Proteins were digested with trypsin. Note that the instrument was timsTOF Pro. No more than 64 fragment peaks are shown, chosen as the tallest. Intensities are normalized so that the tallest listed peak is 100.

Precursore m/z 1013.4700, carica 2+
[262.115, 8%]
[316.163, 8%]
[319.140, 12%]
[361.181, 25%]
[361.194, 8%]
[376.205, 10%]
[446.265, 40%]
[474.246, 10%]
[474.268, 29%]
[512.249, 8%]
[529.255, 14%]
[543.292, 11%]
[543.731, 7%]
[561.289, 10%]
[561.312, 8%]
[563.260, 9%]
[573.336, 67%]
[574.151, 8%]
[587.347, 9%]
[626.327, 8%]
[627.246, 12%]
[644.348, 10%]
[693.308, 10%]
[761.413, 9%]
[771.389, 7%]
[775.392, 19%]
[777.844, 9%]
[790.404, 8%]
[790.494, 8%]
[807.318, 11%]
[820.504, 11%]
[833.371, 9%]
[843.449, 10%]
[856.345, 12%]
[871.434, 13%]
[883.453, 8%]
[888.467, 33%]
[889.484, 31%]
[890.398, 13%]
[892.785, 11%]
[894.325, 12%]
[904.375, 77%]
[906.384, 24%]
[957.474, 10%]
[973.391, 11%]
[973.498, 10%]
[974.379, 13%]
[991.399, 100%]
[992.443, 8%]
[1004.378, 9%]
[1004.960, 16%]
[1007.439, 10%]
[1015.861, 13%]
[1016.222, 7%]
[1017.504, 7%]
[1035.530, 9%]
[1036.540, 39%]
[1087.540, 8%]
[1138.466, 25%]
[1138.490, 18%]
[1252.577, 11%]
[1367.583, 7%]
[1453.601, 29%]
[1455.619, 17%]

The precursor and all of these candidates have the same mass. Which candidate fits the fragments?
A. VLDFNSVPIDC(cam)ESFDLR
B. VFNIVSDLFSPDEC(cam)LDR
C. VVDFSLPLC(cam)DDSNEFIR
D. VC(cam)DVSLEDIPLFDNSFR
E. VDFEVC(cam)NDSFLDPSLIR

VFNIVSDLFSPDEC(cam)LDR, candidate B. Compare the matched b and y ions: 1 for A, 12 for B, 0 for C, 0 for D and 0 for E.

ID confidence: 99%
Fragment matches: y8 (991.399), y7 (904.375), b5 (573.336), b8 (888.467), b4 (474.268), y12 (1453.601), b3 (361.181), b7 (775.392), y9 (1138.490), p-NH3^2 (1004.960), y8-NH3 (974.379), b8-NH3 (871.434), y15^2 (890.398), y8-H2O (973.391), y6 (807.318), b9 (1035.530), y14^2 (833.371), y4 (563.260), internal FN (262.115)